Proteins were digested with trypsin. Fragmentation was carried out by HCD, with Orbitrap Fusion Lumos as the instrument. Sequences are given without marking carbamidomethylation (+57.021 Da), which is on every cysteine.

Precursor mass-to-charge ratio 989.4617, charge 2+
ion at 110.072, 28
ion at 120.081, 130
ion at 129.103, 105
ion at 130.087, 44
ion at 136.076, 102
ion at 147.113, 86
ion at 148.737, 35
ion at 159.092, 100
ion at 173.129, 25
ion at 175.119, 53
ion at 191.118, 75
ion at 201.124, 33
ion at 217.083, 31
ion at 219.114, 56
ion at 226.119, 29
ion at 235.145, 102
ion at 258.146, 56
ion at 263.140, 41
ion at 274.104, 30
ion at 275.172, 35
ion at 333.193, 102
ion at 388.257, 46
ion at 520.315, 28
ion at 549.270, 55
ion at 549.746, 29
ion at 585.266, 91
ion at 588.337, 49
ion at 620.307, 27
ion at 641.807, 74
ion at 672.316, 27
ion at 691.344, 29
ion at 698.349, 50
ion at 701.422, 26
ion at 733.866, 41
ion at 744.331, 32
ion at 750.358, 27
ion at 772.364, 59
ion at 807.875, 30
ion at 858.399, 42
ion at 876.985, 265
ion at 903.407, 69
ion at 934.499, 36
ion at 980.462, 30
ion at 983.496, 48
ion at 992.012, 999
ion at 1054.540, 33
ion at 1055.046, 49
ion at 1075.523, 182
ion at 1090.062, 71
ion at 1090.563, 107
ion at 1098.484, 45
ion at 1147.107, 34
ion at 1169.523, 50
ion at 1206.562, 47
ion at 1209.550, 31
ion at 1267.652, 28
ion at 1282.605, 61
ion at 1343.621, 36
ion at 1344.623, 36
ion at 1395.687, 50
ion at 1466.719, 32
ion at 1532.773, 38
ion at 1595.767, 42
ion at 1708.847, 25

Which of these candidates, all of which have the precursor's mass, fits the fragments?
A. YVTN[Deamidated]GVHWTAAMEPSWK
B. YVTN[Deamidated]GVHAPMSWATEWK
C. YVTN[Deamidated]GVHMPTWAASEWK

Answer: C

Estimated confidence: secure, 98%
Ion assignments:
110.072 imm. H
129.103 y1-H2O
130.087 y1-NH3
136.076 imm. Y
147.113 y1
159.092 imm. W
235.145 a2
263.140 b2
274.104 int. TN[Deamidated]G
333.193 y2
549.270 y4
620.307 y5
672.316 y11 2+
691.344 y6
750.358 y13 2+
772.364 b7
807.875 y14 2+
858.399 y15 2+
903.407 b8
980.462 parent-H2O 2+
1075.523 y9
1206.562 y10
1343.621 y11
1344.623 y11 isotope